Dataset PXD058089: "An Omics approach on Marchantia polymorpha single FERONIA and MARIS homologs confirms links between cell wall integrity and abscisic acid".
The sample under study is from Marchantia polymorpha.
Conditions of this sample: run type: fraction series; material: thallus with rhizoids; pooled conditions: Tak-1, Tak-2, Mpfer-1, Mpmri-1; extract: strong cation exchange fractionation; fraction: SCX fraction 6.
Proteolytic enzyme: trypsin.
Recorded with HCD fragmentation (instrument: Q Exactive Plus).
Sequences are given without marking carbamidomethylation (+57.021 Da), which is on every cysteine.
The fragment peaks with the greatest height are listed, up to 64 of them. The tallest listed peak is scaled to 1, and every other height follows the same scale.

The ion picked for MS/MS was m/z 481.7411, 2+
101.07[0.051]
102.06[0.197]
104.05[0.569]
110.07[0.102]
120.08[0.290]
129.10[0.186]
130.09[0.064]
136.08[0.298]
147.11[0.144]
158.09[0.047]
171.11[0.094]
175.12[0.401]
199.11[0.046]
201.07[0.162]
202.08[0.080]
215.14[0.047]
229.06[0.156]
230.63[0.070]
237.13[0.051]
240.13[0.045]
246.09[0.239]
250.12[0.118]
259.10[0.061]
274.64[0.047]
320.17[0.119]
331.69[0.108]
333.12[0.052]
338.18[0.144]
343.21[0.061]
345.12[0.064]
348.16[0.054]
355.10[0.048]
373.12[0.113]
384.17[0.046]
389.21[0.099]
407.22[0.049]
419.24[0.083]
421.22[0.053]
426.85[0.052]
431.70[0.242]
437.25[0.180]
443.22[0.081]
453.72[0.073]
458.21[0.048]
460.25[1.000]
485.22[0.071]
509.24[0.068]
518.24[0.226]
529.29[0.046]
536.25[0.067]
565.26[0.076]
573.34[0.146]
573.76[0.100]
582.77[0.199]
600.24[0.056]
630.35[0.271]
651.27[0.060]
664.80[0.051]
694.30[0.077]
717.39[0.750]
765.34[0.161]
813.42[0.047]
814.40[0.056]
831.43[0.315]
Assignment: MNSGLPSTR, 0.99
Mods: none
Calculated mass: 961.4651 Da
Intensity explained: 51%
Bond coverage: 6 of 8
Protein match: UBX domain-containing protein (AXG93_2490s1380, A0A176W5N8)
Taxon: Marchantia polymorpha
Measured neutral mass: 961.468 Da
Order not shown by the fragments: P6-T8
Peak labels: 104.05 [immonium M]; 158.09 [y1-NH3]; 171.11 [internal-GL]; 175.12 [y1]; 202.08 [internal-NS]; 229.06 [b2-NH3]; 230.63 [y4^2+]; 246.09 [b2]; 259.10 [internal-NSG]; 333.12 [b3]; 373.12 [b4-NH3]; 407.22 [y8-H2O^2+]; 443.22 [y4-NH3]; 460.25 [y4]; 485.22 [b5-H2O]; 573.34 [y5]; 630.35 [y6]; 717.39 [y7]; 813.42 [y8-H2O]; 814.40 [y8-NH3]; 831.43 [y8]